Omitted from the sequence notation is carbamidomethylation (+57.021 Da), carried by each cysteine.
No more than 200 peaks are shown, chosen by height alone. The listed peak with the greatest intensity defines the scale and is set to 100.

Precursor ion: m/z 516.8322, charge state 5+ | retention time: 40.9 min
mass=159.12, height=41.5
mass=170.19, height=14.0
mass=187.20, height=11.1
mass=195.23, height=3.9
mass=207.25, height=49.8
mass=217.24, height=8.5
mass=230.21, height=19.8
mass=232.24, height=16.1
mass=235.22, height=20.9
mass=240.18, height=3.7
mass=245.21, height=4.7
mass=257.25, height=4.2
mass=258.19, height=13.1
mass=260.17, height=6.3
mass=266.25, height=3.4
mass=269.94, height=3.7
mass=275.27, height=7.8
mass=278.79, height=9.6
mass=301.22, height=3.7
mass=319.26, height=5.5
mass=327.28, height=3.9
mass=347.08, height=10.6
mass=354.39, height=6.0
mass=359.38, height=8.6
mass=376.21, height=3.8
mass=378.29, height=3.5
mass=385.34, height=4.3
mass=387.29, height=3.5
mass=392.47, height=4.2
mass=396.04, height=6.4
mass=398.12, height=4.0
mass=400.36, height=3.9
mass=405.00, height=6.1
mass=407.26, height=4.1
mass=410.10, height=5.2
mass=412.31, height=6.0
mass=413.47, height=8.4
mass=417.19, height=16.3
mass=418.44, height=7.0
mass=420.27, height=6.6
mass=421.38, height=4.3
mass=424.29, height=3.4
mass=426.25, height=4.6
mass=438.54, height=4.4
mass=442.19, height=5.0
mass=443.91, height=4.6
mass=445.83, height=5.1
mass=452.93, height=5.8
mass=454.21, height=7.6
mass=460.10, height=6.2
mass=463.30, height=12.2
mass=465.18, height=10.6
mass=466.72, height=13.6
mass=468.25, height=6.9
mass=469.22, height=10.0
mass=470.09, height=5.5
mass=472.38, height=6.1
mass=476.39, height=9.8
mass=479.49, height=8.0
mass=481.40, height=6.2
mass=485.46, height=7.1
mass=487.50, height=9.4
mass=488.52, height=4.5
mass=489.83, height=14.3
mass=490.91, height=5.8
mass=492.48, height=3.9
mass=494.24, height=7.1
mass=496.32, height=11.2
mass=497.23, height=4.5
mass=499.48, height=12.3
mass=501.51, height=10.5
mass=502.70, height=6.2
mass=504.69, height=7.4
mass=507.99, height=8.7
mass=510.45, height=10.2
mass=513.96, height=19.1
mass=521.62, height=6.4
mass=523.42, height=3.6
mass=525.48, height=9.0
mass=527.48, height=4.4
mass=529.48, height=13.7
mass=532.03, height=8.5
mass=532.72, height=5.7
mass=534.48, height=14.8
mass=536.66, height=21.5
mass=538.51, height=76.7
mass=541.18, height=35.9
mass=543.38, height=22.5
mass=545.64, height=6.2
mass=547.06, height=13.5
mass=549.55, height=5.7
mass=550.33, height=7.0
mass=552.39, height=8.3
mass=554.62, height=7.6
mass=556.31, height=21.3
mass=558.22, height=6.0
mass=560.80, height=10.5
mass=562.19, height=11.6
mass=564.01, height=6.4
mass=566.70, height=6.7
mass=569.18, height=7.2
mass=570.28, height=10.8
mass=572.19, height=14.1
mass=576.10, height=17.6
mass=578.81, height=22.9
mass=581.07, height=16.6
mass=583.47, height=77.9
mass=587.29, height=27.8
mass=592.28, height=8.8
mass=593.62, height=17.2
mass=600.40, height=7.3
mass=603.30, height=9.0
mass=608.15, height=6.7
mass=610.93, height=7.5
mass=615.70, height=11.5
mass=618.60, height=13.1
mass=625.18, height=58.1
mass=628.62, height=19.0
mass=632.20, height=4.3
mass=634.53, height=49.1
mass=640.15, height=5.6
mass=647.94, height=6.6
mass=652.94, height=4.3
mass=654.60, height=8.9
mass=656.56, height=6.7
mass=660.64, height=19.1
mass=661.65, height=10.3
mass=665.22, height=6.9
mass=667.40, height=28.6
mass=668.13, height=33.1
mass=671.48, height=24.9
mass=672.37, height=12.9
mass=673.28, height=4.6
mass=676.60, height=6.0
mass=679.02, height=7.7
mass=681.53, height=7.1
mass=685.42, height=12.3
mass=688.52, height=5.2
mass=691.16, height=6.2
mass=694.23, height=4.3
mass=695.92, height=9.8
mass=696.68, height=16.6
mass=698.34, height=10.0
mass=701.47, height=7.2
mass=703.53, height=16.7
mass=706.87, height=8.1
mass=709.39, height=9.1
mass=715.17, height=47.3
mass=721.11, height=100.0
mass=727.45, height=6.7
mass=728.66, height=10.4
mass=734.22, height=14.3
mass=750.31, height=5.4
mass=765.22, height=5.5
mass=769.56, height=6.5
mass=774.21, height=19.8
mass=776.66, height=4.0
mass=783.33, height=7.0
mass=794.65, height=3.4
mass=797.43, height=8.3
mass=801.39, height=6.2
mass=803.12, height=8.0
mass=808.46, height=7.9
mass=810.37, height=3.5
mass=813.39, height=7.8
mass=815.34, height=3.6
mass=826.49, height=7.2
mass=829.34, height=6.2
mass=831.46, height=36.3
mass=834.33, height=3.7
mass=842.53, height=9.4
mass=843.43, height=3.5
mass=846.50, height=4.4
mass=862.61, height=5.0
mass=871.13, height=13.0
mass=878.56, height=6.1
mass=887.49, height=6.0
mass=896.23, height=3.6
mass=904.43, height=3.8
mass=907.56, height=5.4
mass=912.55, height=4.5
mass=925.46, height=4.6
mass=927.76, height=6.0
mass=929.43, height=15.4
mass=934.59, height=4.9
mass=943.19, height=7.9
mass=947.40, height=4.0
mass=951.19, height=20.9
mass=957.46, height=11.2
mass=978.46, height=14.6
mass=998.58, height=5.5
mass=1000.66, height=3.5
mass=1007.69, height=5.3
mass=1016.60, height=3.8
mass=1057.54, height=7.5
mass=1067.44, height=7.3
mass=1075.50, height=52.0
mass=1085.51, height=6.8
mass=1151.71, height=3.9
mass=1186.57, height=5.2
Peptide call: YAWCVCGHSQKQPFCDGSHKK - 0.99
Chemical formula: C111H162N34O32S3 | Monoisotopic mass: 2579.1257 Da | Error: -0.4 ppm | Backbone bonds with an ion: 15 of 20 | Precursor neutral mass: 2579.125 Da
Peak identities: 275.27 [y2] | 412.31 [y3] | 499.48 [y4] | 556.31 [y5] | 671.48 [y6] | 831.46 [y7] | 978.46 [y8] | 1075.50 [y9] | 538.51 [y9 2+] | 774.21 [y13 2+] | 842.53 [y14 2+] | 871.13 [y15 2+] | 951.19 [y16 2+] | 634.53 [y16 3+] | 721.11 [y18 3+] | 235.22 [b2] | 625.18 [b10 2+] | 217.24 [b2-H2O] | 207.25 [a2] | 159.12 [immonium W] | 672.37 [y6 iso1]

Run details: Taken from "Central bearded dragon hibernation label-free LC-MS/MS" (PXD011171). Material from Pogona vitticeps was analysed. Protein digestion was performed with trypsin. The instrument used was Orbitrap Fusion Lumos. The fragment scans are low resolution (about ±0.5 m/z).